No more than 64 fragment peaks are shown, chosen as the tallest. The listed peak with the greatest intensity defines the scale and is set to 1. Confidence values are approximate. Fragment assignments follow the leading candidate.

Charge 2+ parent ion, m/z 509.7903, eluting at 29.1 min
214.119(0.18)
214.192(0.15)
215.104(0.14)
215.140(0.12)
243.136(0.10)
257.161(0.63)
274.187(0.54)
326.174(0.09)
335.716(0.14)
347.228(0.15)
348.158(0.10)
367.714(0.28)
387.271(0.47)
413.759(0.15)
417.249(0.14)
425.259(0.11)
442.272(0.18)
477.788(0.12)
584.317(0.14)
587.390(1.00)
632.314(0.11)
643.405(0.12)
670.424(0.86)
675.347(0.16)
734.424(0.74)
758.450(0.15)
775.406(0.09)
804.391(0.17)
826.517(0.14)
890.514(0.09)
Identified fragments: y2 +VR 274.187, y3 +I 387.271, y4 +K[Lactyl] 587.390, y5 +M[Oxidation] 734.424, y5^2 367.714, y6^2 +V 417.249, y7 +G 890.514, b6 632.314, y2-17 257.161, y5-64 670.424, y5-64^2 335.716, y7-64 826.517, p-64^2 477.788, internal GGV 214.119, internal M[Oxidation]K[Lactyl] 348.158
First choice: AGGVM[Oxidation]K[Lactyl]IVR
Certainty: good
Formula: C43H79N13O13S
Matched intensity: 73%
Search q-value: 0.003
Protein: Exosome complex exonuclease RRP44 (DIS3, Q9Y2L1)
Position in protein: 13-21
Species: Homo sapiens
Observed mass: 1017.566 Da

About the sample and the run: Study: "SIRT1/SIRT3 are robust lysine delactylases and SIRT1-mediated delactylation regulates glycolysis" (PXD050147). Sample species: Homo sapiens. Experimental condition: strain: HepG2; material: cells; health: hepatoblastoma; genotype: wild type; extract: lysine lactylation peptide enrichment (pan anti-Kla). Protease for the digest: trypsin. Mass spectrometer Q Exactive HF, fragmentation HCD.